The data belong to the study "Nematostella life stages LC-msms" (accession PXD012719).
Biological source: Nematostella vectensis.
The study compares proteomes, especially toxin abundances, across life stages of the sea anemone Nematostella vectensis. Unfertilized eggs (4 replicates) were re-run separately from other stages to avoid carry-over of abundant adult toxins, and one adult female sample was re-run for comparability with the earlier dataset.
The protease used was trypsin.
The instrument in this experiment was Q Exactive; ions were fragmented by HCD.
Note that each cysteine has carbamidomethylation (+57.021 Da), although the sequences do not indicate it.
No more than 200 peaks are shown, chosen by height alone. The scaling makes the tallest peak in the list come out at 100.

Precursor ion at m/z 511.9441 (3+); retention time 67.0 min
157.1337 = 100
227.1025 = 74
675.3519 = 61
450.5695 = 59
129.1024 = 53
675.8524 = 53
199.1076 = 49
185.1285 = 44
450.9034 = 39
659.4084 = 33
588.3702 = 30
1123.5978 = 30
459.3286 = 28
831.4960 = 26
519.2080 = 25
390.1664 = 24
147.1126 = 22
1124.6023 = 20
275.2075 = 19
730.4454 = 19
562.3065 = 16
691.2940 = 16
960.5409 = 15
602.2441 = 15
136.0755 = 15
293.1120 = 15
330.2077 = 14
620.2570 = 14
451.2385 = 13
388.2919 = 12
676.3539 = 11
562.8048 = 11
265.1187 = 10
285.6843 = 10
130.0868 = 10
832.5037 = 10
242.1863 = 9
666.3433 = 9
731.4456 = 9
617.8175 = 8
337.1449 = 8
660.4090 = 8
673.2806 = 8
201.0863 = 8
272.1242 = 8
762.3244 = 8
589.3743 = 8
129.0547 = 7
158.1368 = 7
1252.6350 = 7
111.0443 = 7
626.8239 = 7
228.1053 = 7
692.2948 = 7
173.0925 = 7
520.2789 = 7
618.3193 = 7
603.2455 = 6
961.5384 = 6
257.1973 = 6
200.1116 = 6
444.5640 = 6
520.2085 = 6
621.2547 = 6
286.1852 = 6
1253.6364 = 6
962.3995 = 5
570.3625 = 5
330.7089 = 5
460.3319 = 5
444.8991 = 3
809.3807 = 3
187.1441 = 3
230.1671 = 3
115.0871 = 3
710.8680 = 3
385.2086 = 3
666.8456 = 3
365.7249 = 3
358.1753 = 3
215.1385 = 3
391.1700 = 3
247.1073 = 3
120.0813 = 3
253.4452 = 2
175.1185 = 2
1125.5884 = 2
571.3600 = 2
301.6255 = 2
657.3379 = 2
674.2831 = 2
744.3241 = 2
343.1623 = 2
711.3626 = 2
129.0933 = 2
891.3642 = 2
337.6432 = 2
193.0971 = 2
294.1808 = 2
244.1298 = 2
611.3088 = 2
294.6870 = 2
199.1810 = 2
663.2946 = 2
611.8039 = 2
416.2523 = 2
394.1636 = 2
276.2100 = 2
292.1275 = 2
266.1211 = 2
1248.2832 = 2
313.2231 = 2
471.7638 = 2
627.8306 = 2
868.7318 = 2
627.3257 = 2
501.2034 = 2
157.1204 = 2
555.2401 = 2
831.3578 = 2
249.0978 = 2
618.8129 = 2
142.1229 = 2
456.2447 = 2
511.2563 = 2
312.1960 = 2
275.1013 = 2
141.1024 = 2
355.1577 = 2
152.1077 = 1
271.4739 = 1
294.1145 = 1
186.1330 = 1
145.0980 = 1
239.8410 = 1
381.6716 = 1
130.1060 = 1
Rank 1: LAPEYETAAEALKK [99%]
Monoisotopic mass: 1532.8086 Da
Precursor error: +1.2 ppm
Explained intensity: 88%
Bond coverage: 13 of 13
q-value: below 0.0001
Order not fixed by the main ion series: none
Peak identities: a2 (157.13), internal PE (227.10), y12²⁺ (675.35), y12³⁺ (450.57), y1-H2O (129.10), y12²⁺ 13C (675.85), internal PE-CO (199.11), b2 (185.13), y12³⁺ 13C (450.90), y6 (659.41), y5 (588.37), y10 (1123.60), y4 (459.33), y8 (831.50), internal PEYE (519.21), internal PEY (390.17), y1 (147.11), y10 13C (1124.60), y2 (275.21), y7 (730.45), y10²⁺ (562.31), internal PEYETA (691.29), y9 (960.54), immonium Y (136.08), internal EY (293.11), y6²⁺ (330.21), internal PEYET (620.26), y12³⁺ 13C2 (451.24), y3 (388.29), y12²⁺ 13C2 (676.35), y10²⁺ 13C (562.80), internal EY-CO (265.12), y5-H2O²⁺ (285.68), y1-NH3 (130.09), y8 13C (832.50), internal LK (242.19), y12-H2O²⁺ (666.34), y7 13C (731.45), y11-H2O²⁺ (617.82), y6 13C (660.41), internal AE (201.09), internal AAE (272.12), y5 13C (589.37), a2 13C (158.14), y11 (1252.64), y11²⁺ (626.82), internal PE 13C (228.11), internal PEYETA 13C (692.29), internal TA (173.09), y11-H2O²⁺ 13C (618.32), y9 13C (961.54), y2-H2O (257.20), internal PE-CO 13C (200.11), internal PEYE 13C (520.21), internal PEYET 13C (621.25), y5-H2O²⁺ 13C (286.19), y11 13C (1253.64), y5-H2O (570.36), y6²⁺ 13C (330.71), y4 13C (460.33), y4²⁺ (230.17), y13²⁺ (710.87), internal AEAL (385.21), y12-H2O²⁺ 13C (666.85), y7²⁺ (365.72), internal PEY 13C (391.17), internal AAEA (343.16), internal TAA (244.13), y5²⁺ (294.69), y8²⁺ (416.25), internal YET (394.16), y2 13C (276.21), internal EY-CO 13C (266.12), internal ALK (313.22), y9-H2O²⁺ (471.76), y11²⁺ 13C2 (627.83), y11²⁺ 13C (627.33), internal EY-H2O (275.10), internal EY 13C (294.11), b2 13C (186.13), internal TA-CO (145.10), y1-H2O 13C (130.11)